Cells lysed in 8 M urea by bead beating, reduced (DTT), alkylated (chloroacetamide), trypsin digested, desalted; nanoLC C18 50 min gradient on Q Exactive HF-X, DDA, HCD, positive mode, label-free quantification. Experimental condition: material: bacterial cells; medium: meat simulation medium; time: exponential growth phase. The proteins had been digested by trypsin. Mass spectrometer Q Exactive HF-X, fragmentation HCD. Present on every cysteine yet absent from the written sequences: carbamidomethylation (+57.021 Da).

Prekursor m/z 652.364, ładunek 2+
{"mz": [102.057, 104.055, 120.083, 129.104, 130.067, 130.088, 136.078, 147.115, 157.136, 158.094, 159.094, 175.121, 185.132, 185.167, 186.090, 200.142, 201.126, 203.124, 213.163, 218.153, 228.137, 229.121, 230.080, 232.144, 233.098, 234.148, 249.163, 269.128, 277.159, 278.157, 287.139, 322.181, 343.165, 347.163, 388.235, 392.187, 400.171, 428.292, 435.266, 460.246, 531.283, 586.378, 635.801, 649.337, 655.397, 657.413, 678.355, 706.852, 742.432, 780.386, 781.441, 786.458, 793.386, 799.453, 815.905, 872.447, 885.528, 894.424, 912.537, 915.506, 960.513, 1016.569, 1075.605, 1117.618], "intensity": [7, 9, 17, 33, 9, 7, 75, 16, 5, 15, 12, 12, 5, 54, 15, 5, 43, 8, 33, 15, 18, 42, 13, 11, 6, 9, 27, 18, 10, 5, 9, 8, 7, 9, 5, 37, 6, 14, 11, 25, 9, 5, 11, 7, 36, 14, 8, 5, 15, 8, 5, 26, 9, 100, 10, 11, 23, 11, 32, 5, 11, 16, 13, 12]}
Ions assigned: 175.12 [y1] | 388.24 [y3] | 655.40 [y6] | 742.43 [y7] | 799.45 [y8] | 912.54 [y9] | 1075.61 [y10] | 229.12 [b2] | 392.19 [b3] | 158.09 [y1-17] | 781.44 [y8-18] | 201.13 [a2] | 136.08 [imm. Y]
Peptide: DIYIGSPAVVNR, probability 99%
Calculated mass: 1302.6932 Da
Explained intensity: 40%
From protein: L-lactate dehydrogenase (ldh, A0AAW9JV33)
Taxon: Carnobacterium maltaromaticum
Order taken from the database: D1-I2, P7-V9, V10-N11